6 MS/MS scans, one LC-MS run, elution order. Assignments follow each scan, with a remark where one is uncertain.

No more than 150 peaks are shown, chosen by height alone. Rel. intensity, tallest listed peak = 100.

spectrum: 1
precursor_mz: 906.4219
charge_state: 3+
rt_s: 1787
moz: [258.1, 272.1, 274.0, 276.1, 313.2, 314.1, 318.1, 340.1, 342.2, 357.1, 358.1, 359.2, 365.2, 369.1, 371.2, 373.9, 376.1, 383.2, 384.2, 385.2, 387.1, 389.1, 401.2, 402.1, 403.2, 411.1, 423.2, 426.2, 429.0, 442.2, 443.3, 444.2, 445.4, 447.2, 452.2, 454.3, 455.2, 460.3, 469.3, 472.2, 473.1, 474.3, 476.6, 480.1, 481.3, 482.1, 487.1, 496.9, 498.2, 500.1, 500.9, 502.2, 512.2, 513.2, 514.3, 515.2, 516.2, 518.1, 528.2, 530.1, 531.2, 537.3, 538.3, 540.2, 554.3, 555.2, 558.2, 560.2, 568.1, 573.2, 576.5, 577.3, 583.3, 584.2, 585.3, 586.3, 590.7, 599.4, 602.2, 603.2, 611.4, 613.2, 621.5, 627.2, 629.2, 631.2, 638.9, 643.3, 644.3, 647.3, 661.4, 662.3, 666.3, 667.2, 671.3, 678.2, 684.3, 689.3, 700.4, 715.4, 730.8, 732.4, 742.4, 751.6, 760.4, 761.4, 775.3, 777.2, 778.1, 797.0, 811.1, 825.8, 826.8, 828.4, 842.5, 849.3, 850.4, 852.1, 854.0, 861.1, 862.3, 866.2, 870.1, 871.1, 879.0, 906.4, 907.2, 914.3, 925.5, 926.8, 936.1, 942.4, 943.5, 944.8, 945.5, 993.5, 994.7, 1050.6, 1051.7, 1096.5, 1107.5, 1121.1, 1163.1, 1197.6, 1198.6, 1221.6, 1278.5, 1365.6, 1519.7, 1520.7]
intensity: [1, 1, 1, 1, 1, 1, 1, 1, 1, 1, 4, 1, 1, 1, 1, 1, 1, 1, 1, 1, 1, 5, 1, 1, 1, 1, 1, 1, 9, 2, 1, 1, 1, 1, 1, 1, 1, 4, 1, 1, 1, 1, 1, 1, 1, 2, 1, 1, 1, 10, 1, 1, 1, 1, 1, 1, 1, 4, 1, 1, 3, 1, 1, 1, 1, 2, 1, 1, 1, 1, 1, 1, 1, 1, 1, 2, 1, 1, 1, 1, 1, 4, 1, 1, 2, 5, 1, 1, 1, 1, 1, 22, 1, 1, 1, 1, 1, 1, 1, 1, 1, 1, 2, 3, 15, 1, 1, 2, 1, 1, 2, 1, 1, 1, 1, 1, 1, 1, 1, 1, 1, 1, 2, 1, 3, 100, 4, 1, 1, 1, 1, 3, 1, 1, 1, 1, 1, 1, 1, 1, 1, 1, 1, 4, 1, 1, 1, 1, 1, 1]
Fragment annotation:
358.1  y3-NH3
359.2  y3-NH3 iso1
502.2  b5
678.2  y6
751.6  y18-H2O++
760.4  y18++
777.2  b17++
811.1  y19++
828.4  b8
849.3  y8
850.4  y8 iso1
879.0  y21-H2O++
942.4  b9
943.5  b9 iso1
993.5  y10
1050.6  y11
1096.5  b11
1107.5  y12
1197.6  b12
1198.6  b12 iso1
1221.6  y14
1278.5  y15
1519.7  y18
1520.7  y18 iso1
First choice: KSTGQLNVNPGTPGSGGGGGGSGNTTTAER with an M+1 precursor
Assignment confidence: 75%
Next best: KSTGQLNVN[Deamidated]PGTPGSGGGGGGSGNTTTAER (10%); something unlisted (15%)
Either deamidation, or the instrument picked a heavier isotope.
Protein: Protein furry homolog (Fry, E9Q8I9)
Taxon: Mus musculus
Observed mass: 2716.244 Da (M+1 peak)

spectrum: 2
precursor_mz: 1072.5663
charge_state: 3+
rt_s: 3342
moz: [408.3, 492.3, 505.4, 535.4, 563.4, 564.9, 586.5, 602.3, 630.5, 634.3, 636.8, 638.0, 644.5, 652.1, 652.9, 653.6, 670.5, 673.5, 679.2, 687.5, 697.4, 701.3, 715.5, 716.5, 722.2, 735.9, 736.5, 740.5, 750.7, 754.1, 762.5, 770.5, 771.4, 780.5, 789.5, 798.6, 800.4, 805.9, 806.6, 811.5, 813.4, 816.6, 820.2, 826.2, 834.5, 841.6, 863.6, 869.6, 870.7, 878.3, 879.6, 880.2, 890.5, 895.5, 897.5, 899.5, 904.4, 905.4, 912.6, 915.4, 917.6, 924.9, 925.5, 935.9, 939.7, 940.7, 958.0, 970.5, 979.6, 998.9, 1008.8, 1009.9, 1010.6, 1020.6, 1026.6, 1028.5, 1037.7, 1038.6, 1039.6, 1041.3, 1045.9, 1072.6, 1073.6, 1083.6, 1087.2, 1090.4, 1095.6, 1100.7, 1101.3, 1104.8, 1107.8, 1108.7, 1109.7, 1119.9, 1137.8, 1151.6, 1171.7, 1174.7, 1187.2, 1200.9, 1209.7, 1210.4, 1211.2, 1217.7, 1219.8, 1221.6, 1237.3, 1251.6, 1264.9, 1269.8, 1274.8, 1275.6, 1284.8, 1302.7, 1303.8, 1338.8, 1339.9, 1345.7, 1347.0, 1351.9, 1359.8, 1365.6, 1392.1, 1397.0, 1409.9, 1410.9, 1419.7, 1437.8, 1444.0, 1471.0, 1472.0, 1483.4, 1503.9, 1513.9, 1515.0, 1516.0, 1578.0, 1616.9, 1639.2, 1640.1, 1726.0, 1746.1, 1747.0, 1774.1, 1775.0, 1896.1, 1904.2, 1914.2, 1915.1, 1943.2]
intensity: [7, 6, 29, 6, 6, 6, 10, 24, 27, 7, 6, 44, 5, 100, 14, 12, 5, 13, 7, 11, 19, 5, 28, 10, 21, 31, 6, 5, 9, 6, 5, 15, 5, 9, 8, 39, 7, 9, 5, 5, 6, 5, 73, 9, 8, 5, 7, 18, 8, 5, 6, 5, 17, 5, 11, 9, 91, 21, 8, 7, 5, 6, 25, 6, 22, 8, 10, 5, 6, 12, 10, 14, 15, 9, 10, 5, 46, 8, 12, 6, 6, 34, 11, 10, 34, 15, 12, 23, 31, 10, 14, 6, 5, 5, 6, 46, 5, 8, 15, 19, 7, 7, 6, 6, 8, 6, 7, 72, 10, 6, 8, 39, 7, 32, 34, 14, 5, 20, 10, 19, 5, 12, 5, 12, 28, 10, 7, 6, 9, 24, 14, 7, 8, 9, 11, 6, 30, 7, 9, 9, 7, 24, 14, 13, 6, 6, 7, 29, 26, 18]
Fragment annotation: no assignments
First choice: unknown
Observed mass: 3214.677 Da

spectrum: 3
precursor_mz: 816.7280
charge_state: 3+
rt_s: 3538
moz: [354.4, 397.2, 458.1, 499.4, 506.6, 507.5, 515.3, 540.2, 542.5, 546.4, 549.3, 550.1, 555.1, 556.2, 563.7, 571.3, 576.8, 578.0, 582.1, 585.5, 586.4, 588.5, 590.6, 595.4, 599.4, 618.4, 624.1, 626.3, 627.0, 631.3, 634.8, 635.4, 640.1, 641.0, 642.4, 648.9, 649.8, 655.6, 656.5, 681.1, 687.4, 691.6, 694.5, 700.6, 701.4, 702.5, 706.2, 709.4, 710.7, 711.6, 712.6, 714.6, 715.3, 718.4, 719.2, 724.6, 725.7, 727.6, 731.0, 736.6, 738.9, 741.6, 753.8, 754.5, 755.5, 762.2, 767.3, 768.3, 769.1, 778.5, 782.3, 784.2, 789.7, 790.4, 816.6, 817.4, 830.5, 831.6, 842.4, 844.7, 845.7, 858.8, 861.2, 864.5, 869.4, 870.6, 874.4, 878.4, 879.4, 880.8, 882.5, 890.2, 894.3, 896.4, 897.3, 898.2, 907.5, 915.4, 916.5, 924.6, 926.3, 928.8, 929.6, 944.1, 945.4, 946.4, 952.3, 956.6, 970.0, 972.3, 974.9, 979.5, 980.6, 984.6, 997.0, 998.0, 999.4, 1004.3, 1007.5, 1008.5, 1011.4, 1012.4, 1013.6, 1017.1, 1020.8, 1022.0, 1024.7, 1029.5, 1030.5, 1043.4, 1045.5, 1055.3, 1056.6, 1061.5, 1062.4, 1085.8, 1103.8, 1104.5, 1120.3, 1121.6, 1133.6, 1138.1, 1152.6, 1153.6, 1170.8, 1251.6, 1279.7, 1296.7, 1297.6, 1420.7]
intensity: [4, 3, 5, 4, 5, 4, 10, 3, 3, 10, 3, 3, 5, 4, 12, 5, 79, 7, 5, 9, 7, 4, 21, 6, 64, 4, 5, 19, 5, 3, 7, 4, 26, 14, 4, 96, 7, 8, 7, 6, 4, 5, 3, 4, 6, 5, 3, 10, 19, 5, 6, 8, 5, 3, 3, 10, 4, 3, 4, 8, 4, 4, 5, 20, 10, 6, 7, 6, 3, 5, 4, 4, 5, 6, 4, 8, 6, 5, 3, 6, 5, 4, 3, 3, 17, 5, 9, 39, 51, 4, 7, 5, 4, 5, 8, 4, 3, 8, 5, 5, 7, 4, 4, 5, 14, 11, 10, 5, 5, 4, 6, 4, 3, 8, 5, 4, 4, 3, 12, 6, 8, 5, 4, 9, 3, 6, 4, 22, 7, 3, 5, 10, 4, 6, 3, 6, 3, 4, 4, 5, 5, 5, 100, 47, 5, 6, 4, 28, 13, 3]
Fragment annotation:
515.3  b10++
563.7  b11++
571.3  b6
576.8  y10++
599.4  b12++
626.3  y11++ or y5-H2O
648.9  b13++
701.4  y6
710.7  y13++
869.4  y8
870.6  y8 iso1
874.4  b17++
897.3  b9-H2O
898.2  b9-H2O iso1
915.4  b9
916.5  b9 iso1
1017.1  b20++
1029.5  b10
1030.5  b10 iso1
1152.6  y10
1153.6  y10 iso1
1251.6  y11
1296.7  b13
1297.6  b13 iso1
First choice: RGNAGDC[Carbamidomethyl]LANPAVPWGQ[Ammonia-loss]GIDIQR
Assignment confidence: 70%
Next best: something unlisted (30%)
Observed mass: 2447.162 Da

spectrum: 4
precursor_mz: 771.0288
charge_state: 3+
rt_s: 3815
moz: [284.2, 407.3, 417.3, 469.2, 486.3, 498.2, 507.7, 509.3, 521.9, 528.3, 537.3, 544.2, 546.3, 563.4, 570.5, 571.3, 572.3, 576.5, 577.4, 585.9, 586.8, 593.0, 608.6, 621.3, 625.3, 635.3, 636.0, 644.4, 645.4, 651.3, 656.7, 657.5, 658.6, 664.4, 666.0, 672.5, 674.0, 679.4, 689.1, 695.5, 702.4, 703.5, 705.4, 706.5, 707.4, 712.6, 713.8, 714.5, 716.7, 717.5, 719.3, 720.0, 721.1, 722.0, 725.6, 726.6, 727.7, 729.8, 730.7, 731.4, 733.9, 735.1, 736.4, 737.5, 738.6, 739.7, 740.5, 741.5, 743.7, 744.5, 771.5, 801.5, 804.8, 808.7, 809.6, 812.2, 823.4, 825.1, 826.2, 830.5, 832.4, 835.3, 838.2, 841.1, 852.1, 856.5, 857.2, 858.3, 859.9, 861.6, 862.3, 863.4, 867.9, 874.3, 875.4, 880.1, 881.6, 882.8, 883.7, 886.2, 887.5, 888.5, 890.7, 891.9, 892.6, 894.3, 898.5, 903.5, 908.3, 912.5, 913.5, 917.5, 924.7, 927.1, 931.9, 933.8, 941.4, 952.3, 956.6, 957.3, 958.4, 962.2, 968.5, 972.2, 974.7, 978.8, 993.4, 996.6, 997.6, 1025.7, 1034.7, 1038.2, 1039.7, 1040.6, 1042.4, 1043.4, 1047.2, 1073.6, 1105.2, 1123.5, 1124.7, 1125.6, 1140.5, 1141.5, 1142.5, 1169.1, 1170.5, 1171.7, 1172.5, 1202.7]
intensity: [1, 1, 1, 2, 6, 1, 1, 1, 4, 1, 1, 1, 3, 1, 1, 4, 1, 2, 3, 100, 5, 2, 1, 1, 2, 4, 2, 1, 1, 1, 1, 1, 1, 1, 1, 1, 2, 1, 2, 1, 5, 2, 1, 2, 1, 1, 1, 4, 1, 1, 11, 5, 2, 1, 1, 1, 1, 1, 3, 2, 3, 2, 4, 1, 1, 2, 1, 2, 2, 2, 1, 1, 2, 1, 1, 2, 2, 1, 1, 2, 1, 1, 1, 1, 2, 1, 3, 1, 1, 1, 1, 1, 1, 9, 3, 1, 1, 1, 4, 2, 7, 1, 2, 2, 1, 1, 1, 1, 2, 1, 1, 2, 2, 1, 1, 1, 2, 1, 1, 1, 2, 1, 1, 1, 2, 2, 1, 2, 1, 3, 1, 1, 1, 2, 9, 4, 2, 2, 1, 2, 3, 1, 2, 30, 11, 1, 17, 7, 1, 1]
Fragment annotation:
521.9  b11++
546.3  y4
571.3  b12++
585.9  y10++
635.3  y11++
702.4  y6
703.5  y6 iso1
719.3  y13++
857.2  b9-NH3
858.3  b9-NH3 iso1
874.3  b9
875.4  b9 iso1
887.5  y8
888.5  y8 iso1
1042.4  b11
1043.4  b11 iso1
1123.5  b12-H2O
1141.5  b12
1142.5  b12 iso1
1170.5  y10
1171.7  y10 iso1
First choice: GN[Deamidated]AGDC[Carbamidomethyl]LANPAVPWGQGVEIER
Assignment confidence: 85%
Next best: GNAGDC[Carbamidomethyl]LAN[Deamidated]PAVPWGQGVEIER (10%)
The fragments leave the site open.
Modified residues: deamidation on N2 and carbamidomethylation on C6
Chemical formula: C98H151N29O34S
Monoisotopic mass: 2310.0699 Da
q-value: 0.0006
Observed mass: 2310.065 Da

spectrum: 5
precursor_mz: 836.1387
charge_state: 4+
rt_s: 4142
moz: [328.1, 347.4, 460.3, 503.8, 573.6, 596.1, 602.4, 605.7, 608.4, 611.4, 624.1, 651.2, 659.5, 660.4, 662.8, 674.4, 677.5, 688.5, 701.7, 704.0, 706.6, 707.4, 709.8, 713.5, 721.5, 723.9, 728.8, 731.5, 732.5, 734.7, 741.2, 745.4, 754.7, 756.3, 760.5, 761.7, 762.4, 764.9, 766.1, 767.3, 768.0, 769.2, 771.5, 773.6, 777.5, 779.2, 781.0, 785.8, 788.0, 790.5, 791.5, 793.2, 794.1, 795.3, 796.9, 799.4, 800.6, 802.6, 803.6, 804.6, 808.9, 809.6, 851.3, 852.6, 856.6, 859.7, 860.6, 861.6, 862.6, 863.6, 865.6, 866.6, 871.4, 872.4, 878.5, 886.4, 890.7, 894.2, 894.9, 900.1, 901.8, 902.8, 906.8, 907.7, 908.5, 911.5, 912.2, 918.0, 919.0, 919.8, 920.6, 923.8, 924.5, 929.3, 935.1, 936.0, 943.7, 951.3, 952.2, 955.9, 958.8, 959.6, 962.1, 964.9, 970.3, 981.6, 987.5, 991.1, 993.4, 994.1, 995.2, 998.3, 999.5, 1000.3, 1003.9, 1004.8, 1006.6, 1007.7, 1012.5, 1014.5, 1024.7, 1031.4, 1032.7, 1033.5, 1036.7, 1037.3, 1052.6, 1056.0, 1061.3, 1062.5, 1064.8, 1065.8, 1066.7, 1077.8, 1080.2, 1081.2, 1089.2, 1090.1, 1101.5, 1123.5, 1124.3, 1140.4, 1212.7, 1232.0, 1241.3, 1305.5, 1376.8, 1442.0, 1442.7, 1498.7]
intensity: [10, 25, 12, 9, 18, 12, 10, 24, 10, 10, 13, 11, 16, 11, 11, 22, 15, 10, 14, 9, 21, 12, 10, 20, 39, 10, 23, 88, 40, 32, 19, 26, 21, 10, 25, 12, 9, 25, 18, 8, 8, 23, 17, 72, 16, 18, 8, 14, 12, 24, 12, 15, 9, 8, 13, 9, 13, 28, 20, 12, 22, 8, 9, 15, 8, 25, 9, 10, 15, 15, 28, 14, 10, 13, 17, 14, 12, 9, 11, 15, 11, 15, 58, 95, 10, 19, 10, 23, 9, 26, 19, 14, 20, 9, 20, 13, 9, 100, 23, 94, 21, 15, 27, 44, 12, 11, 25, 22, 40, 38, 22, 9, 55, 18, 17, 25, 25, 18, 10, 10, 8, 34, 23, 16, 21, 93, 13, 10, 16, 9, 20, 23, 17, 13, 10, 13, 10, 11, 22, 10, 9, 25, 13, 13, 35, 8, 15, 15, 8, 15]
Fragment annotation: no assignments
First choice: no confident match
Observed mass: 3340.526 Da

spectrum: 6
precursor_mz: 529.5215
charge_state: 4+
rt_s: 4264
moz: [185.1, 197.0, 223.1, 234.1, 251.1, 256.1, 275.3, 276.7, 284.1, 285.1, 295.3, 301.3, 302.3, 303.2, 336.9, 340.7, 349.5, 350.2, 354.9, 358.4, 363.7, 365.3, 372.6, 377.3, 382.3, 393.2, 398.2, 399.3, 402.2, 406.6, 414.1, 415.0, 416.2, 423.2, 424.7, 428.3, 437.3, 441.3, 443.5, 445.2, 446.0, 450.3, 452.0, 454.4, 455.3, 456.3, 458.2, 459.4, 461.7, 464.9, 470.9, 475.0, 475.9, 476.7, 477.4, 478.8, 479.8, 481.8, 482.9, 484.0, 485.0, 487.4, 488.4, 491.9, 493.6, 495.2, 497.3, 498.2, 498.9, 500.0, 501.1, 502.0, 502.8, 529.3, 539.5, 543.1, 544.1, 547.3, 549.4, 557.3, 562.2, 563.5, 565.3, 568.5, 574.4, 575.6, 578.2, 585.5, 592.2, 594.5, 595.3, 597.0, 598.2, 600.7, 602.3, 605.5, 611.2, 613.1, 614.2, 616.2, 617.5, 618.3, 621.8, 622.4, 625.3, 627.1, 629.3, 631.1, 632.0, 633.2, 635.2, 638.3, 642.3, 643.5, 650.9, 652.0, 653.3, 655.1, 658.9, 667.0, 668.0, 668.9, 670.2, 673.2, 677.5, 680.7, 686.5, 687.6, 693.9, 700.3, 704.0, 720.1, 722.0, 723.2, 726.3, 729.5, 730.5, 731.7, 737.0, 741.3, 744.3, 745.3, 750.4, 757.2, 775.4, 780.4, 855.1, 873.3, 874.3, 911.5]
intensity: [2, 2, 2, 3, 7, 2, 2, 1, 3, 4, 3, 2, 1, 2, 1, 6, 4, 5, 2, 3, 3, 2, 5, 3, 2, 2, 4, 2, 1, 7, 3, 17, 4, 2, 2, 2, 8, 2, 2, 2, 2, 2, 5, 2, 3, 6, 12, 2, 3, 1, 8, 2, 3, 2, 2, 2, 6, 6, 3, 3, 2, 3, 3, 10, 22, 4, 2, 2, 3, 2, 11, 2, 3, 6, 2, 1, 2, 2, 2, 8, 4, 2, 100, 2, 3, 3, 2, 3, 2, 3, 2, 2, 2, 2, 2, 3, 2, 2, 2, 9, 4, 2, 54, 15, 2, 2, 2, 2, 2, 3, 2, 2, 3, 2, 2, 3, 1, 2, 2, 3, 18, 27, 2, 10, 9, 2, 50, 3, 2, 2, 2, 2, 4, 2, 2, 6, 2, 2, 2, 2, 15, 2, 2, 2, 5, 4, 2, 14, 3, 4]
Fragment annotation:
223.1  b2
415.0  y7++ or y11+++
458.2  y8++ or y12+++
493.6  b9++
565.3  y10++
616.2  y5 or b5
621.8  y11++
673.2  b6
677.5  y12-H2O++ or y18+++
686.5  y12++
744.3  b7
745.3  b7 iso1
873.3  b8
874.3  b8 iso1
First choice: [Formyl]-GHYTEGAELVDSVLDVVRK
Assignment confidence: 75%
Next best: GHYT[Formyl]EGAELVDSVLDVVRK (10%); something unlisted (15%)
The fragments leave the site open.
Observed mass: 2114.057 Da

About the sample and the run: Species in the dataset: Mus musculus and Rattus norvegicus. Conditions of this sample: method: Orbitrap Elite, nanoLC-MS/MS, CID top-10, positive; genotype: Noelin-1/2/3 triple knockout; treatment: affinity purification with anti-GluA1-4 antibody mix. Protease used: trypsin. The data were collected using CID fragmentation. Fragment masses are of low resolution, good to about 0.5 m/z.